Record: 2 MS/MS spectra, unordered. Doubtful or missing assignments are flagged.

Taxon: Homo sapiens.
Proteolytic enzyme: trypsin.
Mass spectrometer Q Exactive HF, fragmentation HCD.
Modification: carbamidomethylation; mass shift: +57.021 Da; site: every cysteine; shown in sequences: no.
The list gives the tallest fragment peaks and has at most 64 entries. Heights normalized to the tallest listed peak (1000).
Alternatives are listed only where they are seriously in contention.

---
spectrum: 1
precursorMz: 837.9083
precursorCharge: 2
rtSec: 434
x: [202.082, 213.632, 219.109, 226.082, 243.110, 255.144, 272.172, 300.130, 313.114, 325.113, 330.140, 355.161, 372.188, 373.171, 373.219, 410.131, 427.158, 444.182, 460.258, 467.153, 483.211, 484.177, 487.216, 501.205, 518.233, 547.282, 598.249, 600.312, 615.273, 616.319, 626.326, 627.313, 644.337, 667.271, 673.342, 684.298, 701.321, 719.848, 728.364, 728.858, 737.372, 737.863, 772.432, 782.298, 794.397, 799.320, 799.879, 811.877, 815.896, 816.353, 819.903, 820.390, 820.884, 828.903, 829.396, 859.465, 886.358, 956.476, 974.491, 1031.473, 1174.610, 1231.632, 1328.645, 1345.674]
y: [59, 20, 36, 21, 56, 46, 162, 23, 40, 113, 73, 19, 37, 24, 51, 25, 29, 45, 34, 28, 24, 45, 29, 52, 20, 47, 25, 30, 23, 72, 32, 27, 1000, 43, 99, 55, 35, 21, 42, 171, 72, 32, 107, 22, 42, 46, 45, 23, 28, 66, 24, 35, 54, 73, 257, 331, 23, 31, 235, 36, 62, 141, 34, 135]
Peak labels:
y2	272.17
y3	373.22
y4	460.26
y5	547.28
y6	644.34
y7	772.43
y8	859.47
y9	974.49
y10	1174.61
y11	1231.63
y11(2+)	616.32
y12	1345.67
y12(2+)	673.34
y13(2+)	737.37
y14(2+)	794.40
b2	202.08
b3	330.14
b4	444.18
b5	501.21
b6	701.32
b7	816.35
b9	1031.47
y2-NH3	255.14
y6-H2O	626.33
y6-NH3	627.31
y9-H2O	956.48
y12-NH3	1328.65
y13-H2O(2+)	728.36
y13-NH3(2+)	728.86
b3-NH3	313.11
b4-NH3	427.16
b5-NH3	484.18
b6-NH3	684.30
b7-NH3	799.32
b8-NH3	886.36
parent-H2O(2+)	828.90
parent-NH3(2+)	829.40
int(NQ)	243.11
int(QNG)	300.13
int(NGK[+72.0211])	372.19
int(GK[+72.0211]D)	373.17
int(NGK[+72.0211]D)	487.22
ID: SNQNGK[+72.0211]DSKPSSTPR (confidence 75%) or something unlisted (confidence 25%)

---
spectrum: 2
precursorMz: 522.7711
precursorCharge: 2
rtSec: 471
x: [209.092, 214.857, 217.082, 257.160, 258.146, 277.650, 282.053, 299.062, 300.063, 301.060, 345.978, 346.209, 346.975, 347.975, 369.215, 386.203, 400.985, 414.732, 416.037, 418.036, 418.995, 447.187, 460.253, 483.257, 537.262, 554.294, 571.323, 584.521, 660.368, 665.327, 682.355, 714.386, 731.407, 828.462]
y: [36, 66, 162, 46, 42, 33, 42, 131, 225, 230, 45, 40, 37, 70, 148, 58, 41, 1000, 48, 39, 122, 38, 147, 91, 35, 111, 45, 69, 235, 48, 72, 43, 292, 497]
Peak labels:
y3	346.21
y4	460.25
y5	660.37
y6	731.41
y7	828.46
y7(2+)	414.73
b2	217.08
y2-H2O	257.16
y2-NH3	258.15
y6-NH3	714.39
int(PAK[+72.0211])	369.22
int(AK[+72.0211]N)	386.20
int(PAK[+72.0211]N)	483.26
int(PAK[+72.0211]NA)	554.29
int(PAK[+72.0211]NAQ)	682.36
ID: DTPAK[+72.0211]NAQK (confidence 90%)
Protein: Nucleophosmin (NPM1, P06748); Location: 198-206; Order not fixed by the main ion series: D1-T2, A7-K9